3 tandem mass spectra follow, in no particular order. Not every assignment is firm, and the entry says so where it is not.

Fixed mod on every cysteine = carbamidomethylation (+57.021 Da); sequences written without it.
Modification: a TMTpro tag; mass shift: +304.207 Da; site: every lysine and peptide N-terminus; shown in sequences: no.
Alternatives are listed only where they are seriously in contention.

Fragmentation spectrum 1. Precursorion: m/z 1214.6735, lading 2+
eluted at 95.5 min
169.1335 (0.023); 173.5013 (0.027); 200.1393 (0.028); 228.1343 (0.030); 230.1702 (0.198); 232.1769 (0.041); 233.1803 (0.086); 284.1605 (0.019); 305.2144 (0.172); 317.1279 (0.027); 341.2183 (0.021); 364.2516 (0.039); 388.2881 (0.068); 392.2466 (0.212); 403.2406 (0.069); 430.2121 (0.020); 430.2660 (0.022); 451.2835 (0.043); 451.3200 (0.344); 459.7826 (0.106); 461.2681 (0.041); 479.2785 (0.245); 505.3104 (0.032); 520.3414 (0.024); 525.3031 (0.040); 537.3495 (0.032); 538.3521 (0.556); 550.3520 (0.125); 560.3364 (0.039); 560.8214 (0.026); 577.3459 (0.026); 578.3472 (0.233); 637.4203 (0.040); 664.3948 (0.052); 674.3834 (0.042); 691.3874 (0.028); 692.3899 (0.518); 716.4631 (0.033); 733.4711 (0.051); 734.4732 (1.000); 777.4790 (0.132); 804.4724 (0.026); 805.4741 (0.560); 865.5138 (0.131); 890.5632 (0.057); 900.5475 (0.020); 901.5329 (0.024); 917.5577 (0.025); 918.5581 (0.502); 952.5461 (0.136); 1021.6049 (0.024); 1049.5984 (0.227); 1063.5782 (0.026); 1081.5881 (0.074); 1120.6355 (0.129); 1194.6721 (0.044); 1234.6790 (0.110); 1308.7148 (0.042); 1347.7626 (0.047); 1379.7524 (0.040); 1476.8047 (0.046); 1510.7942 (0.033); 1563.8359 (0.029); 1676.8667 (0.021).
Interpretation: SSVNLLMANLESMPVSK 0.99
Elemental formula: C93[13C]14H184N22[15N]4O32S2
Precursor error: -1.6 ppm
Share of listed intensity explained: 87%
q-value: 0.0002
Precursor neutral mass: 2427.332 Da
Interpreted peaks:
734.4732,y4
805.4741,b5
538.3521,y2
692.3899,b4
918.5581,b6
451.3200,y1
479.2785,b2
578.3472,b3
1049.5984,b7
392.2466,b1
305.2144,whole tag
952.5461,y6
777.4790,a5
865.5138,y5
1120.6355,b8
550.3520,a3
1234.6790,b9
1081.5881,y7
890.5632,a6
664.3948,a4
1347.7626,b10
1476.8047,b11
1194.6721,y8
451.2835,a2
674.3834,b4-H2O
1308.7148,y9
461.2681,b2-H2O
1379.7524,y10
637.4203,y3
364.2516,a1
560.3364,b3-H2O
1510.7942,y11
716.4631,y4-H2O
228.1343,int NL
1563.8359,b12
200.1393,int NL-CO
317.1279,int MAN
1063.5782,y7-H2O
1021.6049,a7
901.5329,b6-NH3
520.3414,y2-H2O
1676.8667,b13-H2O
341.2183,int NLL
430.2121,int LMAN
900.5475,b6-H2O
284.1605,int PVS

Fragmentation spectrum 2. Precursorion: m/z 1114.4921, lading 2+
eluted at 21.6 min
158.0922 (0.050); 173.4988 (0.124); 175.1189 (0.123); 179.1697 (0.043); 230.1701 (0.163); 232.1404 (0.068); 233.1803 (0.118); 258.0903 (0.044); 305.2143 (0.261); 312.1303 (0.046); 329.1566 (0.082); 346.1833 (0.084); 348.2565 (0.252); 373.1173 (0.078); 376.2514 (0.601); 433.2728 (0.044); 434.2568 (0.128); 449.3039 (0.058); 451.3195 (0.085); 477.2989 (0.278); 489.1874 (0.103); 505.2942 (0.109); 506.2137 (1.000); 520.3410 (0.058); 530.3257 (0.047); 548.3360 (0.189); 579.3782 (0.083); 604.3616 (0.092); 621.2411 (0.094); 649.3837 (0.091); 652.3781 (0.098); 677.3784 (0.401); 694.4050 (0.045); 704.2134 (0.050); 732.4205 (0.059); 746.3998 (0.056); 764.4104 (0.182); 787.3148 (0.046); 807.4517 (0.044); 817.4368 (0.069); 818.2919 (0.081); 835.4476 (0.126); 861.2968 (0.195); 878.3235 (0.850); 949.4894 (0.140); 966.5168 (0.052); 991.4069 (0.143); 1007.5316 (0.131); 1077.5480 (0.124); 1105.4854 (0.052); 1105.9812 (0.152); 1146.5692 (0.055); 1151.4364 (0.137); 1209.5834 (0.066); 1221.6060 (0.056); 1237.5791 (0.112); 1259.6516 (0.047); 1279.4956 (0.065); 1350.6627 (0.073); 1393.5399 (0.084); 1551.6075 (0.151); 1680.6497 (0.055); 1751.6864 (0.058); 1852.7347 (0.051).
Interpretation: ATAESANQCLPCDCNGR 0.99
Elemental formula: C80[13C]7H143N27[15N]2O33S3
Precursor error: -2.0 ppm
Share of listed intensity explained: 80%
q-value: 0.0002
Precursor neutral mass: 2226.970 Da
Interpreted peaks:
506.2137,y4
878.3235,y7
376.2514,b1
677.3784,b4
477.2989,b2
305.2143,whole tag
348.2565,a1
861.2968,y7-NH3
548.3360,b3
764.4104,b5
1105.9812,prec-NH3^2
1551.6075,y13
991.4069,y8
949.4894,b7
1151.4364,y9
835.4476,b6
1077.5480,b8
175.1189,y1
1237.5791,b9
489.1874,y4-NH3
621.2411,y5
649.3837,a4
346.1833,y3
1393.5399,y11
329.1566,y3-NH3
373.1173,int PCD
1350.6627,b10
817.4368,b6-H2O
232.1404,y2
1209.5834,a9
1279.4956,y10
1751.6864,y15
520.3410,a3
449.3039,a2
746.3998,b5-H2O
1680.6497,y14
1105.4854,prec-H2O^2
1852.7347,y16
158.0922,y1-NH3
704.2134,int PCDCNG
530.3257,b3-H2O
807.4517,a6
258.0903,int PC

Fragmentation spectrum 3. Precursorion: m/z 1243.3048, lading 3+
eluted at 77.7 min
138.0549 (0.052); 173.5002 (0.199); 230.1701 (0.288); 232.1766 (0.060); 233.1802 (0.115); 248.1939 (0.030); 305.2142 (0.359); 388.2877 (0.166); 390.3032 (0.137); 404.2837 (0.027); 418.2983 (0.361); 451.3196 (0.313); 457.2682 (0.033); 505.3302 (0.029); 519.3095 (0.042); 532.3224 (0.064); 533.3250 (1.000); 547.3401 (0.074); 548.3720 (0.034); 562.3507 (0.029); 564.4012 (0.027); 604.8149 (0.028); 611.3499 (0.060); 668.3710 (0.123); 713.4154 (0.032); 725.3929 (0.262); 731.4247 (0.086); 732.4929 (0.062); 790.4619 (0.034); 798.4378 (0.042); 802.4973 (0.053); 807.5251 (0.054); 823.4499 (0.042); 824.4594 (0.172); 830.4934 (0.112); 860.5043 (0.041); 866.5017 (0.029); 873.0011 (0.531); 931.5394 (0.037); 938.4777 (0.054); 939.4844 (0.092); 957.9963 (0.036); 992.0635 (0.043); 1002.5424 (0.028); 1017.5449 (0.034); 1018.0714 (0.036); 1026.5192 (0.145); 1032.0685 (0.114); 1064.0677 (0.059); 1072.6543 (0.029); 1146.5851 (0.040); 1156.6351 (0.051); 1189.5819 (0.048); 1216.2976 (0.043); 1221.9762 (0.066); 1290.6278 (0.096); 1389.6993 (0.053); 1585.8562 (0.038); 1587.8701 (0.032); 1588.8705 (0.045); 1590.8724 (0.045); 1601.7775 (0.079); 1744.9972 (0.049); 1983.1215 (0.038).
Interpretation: IDPTVTM[+15.9949]MQVEEKPDVTYSDVGGCK 0.50 or IDPTVTMM[+15.9949]QVEEKPDVTYSDVGGCK 0.45
The doubt is over which residue is modified.
Precursor neutral mass: 3726.893 Da
Interpreted peaks (top candidate):
533.3250,b2
418.2983,b1
305.2142,whole tag
451.3196,y1
725.3929,y4
824.4594,y5
1026.5192,y7
390.3032,a1
668.3710,y3
830.4934,b5
1290.6278,y9
939.4844,y6
731.4247,b4
1601.7775,y12
1221.9762,prec-CH4SO^3
611.3499,y2
1064.0677,b13^2
802.4973,a5
1389.6993,y10
1189.5819,y8
1146.5851,y15^2
931.5394,b6
790.4619,int VEEK
1017.5449,y13^2
713.4154,b4-H2O
562.3507,int EK
505.3302,a2

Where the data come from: organism=Rattus norvegicus. Digestion enzyme: trypsin. Mass spectrometer: Orbitrap Fusion. Fragmentation method: HCD.